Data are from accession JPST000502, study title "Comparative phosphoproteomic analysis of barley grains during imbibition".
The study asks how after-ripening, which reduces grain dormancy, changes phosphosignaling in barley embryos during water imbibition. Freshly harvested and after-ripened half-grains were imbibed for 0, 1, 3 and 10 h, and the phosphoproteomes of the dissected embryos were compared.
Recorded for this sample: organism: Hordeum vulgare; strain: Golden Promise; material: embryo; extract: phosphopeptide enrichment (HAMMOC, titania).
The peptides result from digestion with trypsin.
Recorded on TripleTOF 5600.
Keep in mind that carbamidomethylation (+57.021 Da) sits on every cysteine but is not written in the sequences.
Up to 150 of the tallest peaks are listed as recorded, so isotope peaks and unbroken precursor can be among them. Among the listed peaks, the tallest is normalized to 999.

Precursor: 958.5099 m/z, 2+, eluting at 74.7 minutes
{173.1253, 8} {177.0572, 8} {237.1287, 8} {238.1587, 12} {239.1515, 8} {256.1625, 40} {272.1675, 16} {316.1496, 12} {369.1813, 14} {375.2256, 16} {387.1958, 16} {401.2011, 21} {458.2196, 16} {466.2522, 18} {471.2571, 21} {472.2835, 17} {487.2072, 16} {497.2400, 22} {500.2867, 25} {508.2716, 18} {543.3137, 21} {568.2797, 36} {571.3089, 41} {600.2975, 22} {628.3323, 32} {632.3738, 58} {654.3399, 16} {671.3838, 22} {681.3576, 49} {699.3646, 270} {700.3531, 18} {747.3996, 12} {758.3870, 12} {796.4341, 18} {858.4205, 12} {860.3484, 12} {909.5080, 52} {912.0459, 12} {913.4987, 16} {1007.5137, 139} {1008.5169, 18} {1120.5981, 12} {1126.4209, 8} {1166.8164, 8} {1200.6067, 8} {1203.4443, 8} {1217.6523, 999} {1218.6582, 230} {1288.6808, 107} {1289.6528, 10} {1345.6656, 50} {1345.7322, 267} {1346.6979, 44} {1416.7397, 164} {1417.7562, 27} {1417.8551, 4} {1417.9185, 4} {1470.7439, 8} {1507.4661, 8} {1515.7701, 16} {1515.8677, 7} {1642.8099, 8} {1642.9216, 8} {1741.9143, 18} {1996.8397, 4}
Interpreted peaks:
316.1496  internal SEV
401.2011  b4
471.2571  internal PLPY
543.3137  a6
571.3089  b6
628.3323  b7
632.3738  y6
681.3576  b8-18
699.3646  b8
700.3531  y14-17(2+)
747.3996  y7
796.4341  b9
909.5080  b10
1007.5137  y9
1008.5169  y9 isotope
1120.5981  y10
1200.6067  y11-17
1217.6523  y11
1218.6582  y11 isotope
1288.6808  y12
1345.7322  y13
1416.7397  y14
1470.7439  b15
1642.8099  b17
1741.9143  b18
Sequences that fit: {"ALSEVAGAPLPYDSVTAVR": "very likely, 85%", "anything else": "long shot, 15%"}
Elemental formula: C85H138N22O28
Theoretical neutral mass: 1915.0051 Da
Mass error: +0.1 ppm
Bond coverage: 12 of 18
Observed mass: 1915.005 Da
Order not shown by the fragments: A1-E4, P11-Y12, S14-V15, T16-A17